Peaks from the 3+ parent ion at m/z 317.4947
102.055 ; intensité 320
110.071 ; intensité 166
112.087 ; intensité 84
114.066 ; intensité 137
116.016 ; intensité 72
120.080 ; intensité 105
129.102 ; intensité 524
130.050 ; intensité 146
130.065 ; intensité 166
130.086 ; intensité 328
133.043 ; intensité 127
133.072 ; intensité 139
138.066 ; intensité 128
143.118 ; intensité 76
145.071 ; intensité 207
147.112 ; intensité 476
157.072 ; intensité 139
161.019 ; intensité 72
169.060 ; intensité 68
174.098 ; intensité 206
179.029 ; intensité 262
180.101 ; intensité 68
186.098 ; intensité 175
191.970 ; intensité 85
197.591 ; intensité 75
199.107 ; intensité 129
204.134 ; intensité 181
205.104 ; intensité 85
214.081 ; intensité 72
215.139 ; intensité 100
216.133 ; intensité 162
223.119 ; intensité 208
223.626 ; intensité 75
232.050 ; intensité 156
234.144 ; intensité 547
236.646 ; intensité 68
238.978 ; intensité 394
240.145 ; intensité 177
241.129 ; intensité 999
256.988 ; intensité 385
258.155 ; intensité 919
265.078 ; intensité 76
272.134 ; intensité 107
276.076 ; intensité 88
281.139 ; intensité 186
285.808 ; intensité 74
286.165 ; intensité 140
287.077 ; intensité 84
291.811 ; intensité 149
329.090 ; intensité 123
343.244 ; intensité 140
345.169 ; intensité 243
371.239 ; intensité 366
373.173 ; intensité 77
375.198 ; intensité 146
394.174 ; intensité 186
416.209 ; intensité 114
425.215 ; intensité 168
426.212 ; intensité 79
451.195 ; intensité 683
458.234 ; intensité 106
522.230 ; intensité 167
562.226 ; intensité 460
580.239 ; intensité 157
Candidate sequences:
1. TRLEGC[Carbamidomethyl]SK - 0.99
Formula: C37H67N13O14S; Precursor mass error: -3.0 ppm; Intensity explained: 53%; Bond coverage: 7 of 7; Protein match: Bifunctional 3'-phosphoadenosine 5'-phosphosulfate synthase 2 (PAPSS2, O95340); Protein's organism: Homo sapiens; Neutral mass: 949.462 Da
Labelled peaks:
- b2-NH3, 241.129
- b2, 258.155
- y4, 451.195
- y2, 234.144
- y1-H2O, 129.102
- y1, 147.112
- y5-H2O, 562.226
- b3, 371.239
- y1-NH3, 130.086
- imm. E, 102.055
- y3, 394.174
- b2-H2O, 240.145
- y7++, 425.215
- y2-H2O, 216.133
- y5, 580.239
- a3, 343.244
- imm. C(cam), 133.043
- y7-H2O++, 416.209
- imm. R-NH3, 112.087
- y3++, 197.591

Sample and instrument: Organism(s): Homo sapiens. Sample details: material: colorectal tissue, microdissected cells (FFPE); clinical group: normal mucosa. The proteins underwent trypsin digestion. Fragmented using HCD.